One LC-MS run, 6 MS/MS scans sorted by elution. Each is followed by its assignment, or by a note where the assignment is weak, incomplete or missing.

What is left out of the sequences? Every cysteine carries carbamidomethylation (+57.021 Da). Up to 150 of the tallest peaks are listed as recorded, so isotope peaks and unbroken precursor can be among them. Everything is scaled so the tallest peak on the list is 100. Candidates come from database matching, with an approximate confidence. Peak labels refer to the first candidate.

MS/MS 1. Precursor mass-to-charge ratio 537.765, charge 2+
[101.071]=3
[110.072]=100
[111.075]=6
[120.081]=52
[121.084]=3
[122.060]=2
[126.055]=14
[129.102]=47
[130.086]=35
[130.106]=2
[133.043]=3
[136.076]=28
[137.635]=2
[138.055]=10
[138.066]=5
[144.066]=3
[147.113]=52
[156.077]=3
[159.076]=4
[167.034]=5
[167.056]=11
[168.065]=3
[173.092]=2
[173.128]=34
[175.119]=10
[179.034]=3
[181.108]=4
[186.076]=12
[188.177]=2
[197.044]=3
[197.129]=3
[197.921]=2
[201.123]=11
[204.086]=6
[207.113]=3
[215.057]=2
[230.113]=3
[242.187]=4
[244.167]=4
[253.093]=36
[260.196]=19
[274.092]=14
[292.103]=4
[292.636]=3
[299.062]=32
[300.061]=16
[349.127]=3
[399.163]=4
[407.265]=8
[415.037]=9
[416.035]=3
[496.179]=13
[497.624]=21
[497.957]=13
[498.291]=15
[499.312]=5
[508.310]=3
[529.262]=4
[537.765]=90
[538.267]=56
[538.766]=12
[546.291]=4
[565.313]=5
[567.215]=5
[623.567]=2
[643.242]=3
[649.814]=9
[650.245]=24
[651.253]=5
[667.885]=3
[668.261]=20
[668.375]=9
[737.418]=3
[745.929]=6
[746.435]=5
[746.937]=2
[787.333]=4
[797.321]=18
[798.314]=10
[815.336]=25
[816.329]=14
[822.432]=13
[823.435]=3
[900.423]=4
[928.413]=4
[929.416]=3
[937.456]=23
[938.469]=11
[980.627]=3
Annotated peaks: 110.072 = immonium H | 537.765 = p 2+ | 538.267 = p 2+ isotope | 120.081 = immonium F | 147.113 = y1 | 129.102 = y1-H2O | 253.093 = b2 | 130.086 = y1-NH3 | 815.336 = b7 | 650.245 = b6-H2O | 937.456 = y8 | 668.261 = b6 | 260.196 = y2 | 797.321 = b7-H2O | 822.432 = y7 | 496.179 = b4 | 538.766 = p 2+ 2nd isotope | 407.265 = y3 | 111.075 = immonium H isotope | 651.253 = b6-H2O isotope | 567.215 = b5 | 787.333 = a7 | 399.163 = b7-H2O 2+ | 928.413 = b8 | 900.423 = a8 | 242.187 = y2-H2O | 929.416 = b8 isotope | 508.310 = y4 | 349.127 = b3-H2O | 823.435 = y7 isotope | 121.084 = immonium F isotope | 173.092 = internal AT | 130.106 = y1-H2O isotope
Rank 1: HDNEATFLK - 99%
Elemental formula: C47H71N13O16
Explained intensity: 62%
Observed mass: 1073.515 Da

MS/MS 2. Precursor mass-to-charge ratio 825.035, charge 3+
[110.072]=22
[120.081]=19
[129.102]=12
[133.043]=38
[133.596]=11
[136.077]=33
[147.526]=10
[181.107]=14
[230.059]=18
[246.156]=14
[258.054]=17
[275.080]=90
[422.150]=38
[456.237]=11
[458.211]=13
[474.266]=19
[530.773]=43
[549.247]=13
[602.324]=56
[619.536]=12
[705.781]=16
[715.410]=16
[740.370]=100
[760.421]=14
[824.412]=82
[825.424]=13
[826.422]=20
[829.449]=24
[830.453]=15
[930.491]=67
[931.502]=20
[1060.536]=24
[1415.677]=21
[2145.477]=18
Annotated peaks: 275.080 = b2 | 930.491 = y8 | 602.324 = y5 | 133.043 = a1 | 422.150 = b3 | 136.077 = immonium Y | 829.449 = y7 | 1415.677 = y12 | 931.502 = y8 isotope | 120.081 = immonium F | 474.266 = y4 | 258.054 = b2-NH3 | 715.410 = y6 | 830.453 = y7 isotope | 246.156 = y2
Rank 1: CNFYDNKDPECVTNLQEVAR as its M+1 isotope - 90%
Elemental formula: C103H158N30O37S2
Explained intensity: 51%
Observed mass: 2472.083 Da (M+1 peak)

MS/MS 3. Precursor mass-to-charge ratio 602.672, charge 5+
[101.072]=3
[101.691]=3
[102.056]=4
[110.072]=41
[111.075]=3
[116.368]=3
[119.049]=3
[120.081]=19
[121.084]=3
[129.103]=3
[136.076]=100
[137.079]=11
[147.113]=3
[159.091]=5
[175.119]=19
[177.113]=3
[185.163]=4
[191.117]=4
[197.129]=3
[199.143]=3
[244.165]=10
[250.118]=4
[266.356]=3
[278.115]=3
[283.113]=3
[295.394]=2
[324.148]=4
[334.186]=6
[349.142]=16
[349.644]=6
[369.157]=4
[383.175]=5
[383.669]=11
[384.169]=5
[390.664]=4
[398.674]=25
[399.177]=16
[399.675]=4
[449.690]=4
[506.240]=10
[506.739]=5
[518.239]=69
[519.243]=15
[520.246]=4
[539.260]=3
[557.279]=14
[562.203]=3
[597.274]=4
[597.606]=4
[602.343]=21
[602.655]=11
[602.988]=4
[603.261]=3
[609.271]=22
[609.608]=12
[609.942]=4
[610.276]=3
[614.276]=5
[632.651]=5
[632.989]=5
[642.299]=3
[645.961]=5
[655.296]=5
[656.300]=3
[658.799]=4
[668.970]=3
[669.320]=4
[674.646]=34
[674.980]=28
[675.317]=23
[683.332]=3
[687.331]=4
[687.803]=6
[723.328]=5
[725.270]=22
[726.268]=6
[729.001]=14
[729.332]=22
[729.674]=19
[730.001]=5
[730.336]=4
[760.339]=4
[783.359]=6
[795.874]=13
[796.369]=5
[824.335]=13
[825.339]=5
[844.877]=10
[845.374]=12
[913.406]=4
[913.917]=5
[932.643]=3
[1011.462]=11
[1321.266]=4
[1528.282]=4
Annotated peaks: 136.076 = immonium Y | 518.239 = y4 | 110.072 = immonium H | 674.646 = y16 3+ | 674.980 = y16 3+ isotope | 675.317 = y16 3+ 2nd isotope | 609.271 = y14 3+ | 729.332 = y17 3+ isotope | 725.270 = b5 | 120.081 = immonium F | 175.119 = y1 | 519.243 = y4 isotope | 729.001 = y17 3+ | 824.335 = b6 | 609.608 = y14 3+ isotope | 845.374 = y13 2+ isotope | 137.079 = immonium Y isotope | 1011.462 = y8 | 383.669 = y6-NH3 2+ | 506.240 = y8 2+ | 844.877 = y13 2+ | 726.268 = b5 isotope | 783.359 = y6 | 334.186 = internal PVH | 687.803 = y11 2+ | 655.296 = y5 | 825.339 = b6 isotope | 383.175 = y6-H2O 2+ | 614.276 = y10 2+ | 506.739 = y8 2+ isotope | 384.169 = y6-NH3 2+ isotope | 159.091 = immonium W | 913.406 = y14 2+ | 609.942 = y14 3+ 2nd isotope | 250.118 = a2 | 520.246 = y4 2nd isotope | 102.056 = immonium E | 449.690 = y7 2+ | 760.339 = b6-CH4SO | 610.276 = y14 3+ 3rd isotope | 562.203 = b4 | 656.300 = y5 isotope | 278.115 = b2 | 101.072 = immonium Q | 642.299 = y15 3+ | 197.129 = internal PV | 121.084 = immonium F isotope | 111.075 = immonium H isotope
Rank 1: NYHM[Oxidation]YVYPVHWQFSELDQHPMDR as its M+1 isotope - 99%
Elemental formula: C137H186N36O38S2
Explained intensity: 69%
Observed mass: 3008.324 Da (M+1 peak)

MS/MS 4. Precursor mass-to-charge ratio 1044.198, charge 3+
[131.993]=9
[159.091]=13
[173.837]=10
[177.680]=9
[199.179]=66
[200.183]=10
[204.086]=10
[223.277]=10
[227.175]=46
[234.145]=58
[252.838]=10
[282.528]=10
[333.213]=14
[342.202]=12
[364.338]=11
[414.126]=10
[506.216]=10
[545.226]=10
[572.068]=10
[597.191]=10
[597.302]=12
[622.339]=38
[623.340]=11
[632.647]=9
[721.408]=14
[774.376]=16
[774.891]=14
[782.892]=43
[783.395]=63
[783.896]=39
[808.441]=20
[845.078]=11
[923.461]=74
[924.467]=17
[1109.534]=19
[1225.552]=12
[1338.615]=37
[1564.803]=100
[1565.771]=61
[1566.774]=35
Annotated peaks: no assignments
Rank 1: no reliable match
Observed mass: 3129.572 Da

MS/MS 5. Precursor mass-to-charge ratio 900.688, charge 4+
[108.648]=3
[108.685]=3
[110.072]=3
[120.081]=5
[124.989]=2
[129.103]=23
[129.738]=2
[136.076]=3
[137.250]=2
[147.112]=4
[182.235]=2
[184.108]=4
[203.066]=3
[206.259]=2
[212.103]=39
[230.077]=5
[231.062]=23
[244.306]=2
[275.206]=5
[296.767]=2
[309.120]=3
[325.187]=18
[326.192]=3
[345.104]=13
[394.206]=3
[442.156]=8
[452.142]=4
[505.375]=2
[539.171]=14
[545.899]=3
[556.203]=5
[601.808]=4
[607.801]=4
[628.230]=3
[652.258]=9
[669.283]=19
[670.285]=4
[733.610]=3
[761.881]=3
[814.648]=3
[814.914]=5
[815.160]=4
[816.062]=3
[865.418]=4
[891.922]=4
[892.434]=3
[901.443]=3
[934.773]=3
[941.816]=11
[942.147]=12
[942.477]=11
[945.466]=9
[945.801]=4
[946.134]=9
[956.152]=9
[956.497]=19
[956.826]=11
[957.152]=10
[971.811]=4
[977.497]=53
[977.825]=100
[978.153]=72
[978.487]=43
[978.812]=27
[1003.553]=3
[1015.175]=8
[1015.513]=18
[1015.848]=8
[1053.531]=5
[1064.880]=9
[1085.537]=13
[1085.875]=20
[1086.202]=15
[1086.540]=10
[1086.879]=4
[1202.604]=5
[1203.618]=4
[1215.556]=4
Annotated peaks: 977.825 = y25 3+ isotope | 978.153 = y25 3+ 2nd isotope | 977.497 = y25 3+ | 978.487 = y25 3+ 3rd isotope | 212.103 = internal NP | 129.103 = y1-H2O | 231.062 = b2 | 1085.875 = y28 3+ isotope | 669.283 = b6 | 1015.513 = y26 3+ isotope | 325.187 = internal PNL | 1086.202 = y28 3+ 2nd isotope | 539.171 = b5-NH3 | 345.104 = b3 | 1085.537 = y28 3+ | 1086.540 = y28 3+ 3rd isotope | 652.258 = b6-NH3 | 1015.175 = y26 3+ | 442.156 = b4 | 1015.848 = y26 3+ 2nd isotope | 120.081 = immonium F | 1202.604 = y10 | 275.206 = y2 | 556.203 = b5 | 230.077 = internal DN | 601.808 = y10 2+ | 670.285 = b6 isotope | 184.108 = internal NP-CO | 147.112 = y1 | 607.801 = b11-NH3 2+ | 1203.618 = y10 isotope | 203.066 = a2 | 326.192 = internal PNL isotope | 110.072 = immonium H
Rank 1: DDNPNLPPLVRPEVDVM[Oxidation]CTAFHDNEATFLKK as its M+1 isotope - 70%; else DDNPNLP[Oxidation]PLVRPEVDVMCTAFHDNEATFLKK as its M+1 isotope - 5%; else DDNPNLPP[Oxidation]LVRPEVDVMCTAFHDNEATFLKK as its M+1 isotope - 5%; else DDNPNLPPLVRP[Oxidation]EVDVMCTAFHDNEATFLKK as its M+1 isotope - 5%
Observed mass: 3598.723 Da (M+1 peak)

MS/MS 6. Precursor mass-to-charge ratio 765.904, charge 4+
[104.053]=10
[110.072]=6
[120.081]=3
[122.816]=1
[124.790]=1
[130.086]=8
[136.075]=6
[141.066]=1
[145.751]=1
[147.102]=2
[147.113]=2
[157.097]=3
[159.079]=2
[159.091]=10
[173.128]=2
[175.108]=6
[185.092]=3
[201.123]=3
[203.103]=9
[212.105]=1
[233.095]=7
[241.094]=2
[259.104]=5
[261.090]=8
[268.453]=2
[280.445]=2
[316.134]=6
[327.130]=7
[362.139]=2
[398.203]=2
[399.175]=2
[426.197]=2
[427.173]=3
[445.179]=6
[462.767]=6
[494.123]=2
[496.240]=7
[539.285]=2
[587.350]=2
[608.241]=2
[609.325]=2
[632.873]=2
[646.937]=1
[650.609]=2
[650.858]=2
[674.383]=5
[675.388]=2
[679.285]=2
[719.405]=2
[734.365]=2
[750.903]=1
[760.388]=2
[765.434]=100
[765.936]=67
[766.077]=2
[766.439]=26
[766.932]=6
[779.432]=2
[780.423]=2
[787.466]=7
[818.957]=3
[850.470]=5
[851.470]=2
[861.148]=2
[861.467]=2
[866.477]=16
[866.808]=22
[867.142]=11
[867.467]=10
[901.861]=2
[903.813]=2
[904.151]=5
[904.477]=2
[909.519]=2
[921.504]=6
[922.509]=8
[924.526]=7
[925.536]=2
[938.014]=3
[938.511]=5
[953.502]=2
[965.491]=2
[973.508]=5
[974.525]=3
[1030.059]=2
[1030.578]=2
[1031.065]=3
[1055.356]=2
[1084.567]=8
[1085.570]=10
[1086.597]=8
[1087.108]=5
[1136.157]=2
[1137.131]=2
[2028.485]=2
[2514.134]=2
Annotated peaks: 866.808 = y24 3+ isotope | 866.477 = y24 3+ | 867.142 = y24 3+ 2nd isotope | 104.053 = immonium M | 203.103 = b2 | 1086.597 = y20 2+ | 327.130 = internal PND | 924.526 = y8 | 787.466 = y7 | 175.108 = a2 | 110.072 = immonium H | 445.179 = b4-H2O | 316.134 = b3-H2O | 462.767 = y8 2+ | 674.383 = y6 | 973.508 = y18 2+ | 938.511 = y17 2+ isotope | 1087.108 = y20 2+ isotope | 818.957 = y15 2+ | 185.092 = b2-H2O | 938.014 = y17 2+ | 426.197 = internal PNDV | 539.285 = internal PNDVI | 1030.059 = y19 2+ | 632.873 = y11 2+ | 675.388 = y6 isotope | 925.536 = y8 isotope | 362.139 = internal TME | 1136.157 = y21 2+ | 587.350 = y5
Rank 1: TTMEPNDVILATHASVDNLLHLSGLLER as its M+1 isotope - 90%
Elemental formula: C132H219N37O44S
Explained intensity: 31%
Taxon: Macaca mulatta
Observed mass: 3059.587 Da (M+1 peak)

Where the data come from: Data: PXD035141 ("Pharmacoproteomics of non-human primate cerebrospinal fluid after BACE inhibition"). The sample originates from Macaca mulatta. CSF (50 µL) digested with LysC and trypsin by FASP, desalted on C18 STAGE tips. 1 µg peptides on EASY-nLC 1000, 50 cm C18 column, 270 min gradient, Q Exactive, top 10 fragmentation, label-free quantification. Conditions of this sample: material: cerebrospinal fluid. The protease here was trypsin. Acquisition details: instrument Q Exactive, fragmentation HCD.